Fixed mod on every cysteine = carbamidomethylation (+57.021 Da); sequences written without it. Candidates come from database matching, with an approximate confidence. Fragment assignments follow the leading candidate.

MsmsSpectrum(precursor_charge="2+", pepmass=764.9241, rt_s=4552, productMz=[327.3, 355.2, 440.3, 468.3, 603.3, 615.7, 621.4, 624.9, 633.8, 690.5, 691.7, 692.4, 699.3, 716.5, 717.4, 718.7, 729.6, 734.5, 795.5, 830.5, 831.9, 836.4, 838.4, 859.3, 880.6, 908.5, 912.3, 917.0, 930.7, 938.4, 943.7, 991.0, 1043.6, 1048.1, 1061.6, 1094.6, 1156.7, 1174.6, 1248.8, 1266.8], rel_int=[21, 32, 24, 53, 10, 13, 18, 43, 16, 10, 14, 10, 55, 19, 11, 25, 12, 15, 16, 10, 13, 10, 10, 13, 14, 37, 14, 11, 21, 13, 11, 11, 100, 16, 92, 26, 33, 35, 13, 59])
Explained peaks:
621.4 → y(5)
734.5 → y(6) +L
1061.6 → y(9) +PTE
1174.6 → y(10) +L
355.2 → b(4)
468.3 → b(5) +L
795.5 → b(8) +PTE
908.5 → b(9) +L
1094.6 → b(10) +W
1266.8 → b(12) +TA
603.3 → y(5)-H2O
716.5 → y(6)-H2O
1248.8 → b(12)-H2O
327.3 → a(4)
440.3 → a(5)
880.6 → a(9)
717.4 → y(6)-H2O isotope
Potential peptides:
- AGLILPTELWTAML (0.90)
Precursor mass error: -2.2 ppm | Intensity explained: 51% | Cleavages seen: 6 of 13 | Peptide ends: one end was not made by the enzyme

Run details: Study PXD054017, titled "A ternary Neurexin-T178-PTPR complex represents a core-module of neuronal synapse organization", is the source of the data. The study covers Mus musculus and Rattus norvegicus. Sample conditions: material: brain membrane fraction; treatment: affinity purification with anti-NRX1-3; method: Orbitrap Elite, CID top10. The sample was digested using trypsin. Method used for fragmentation: CID. Fragment m/z values are accurate only to about 0.5.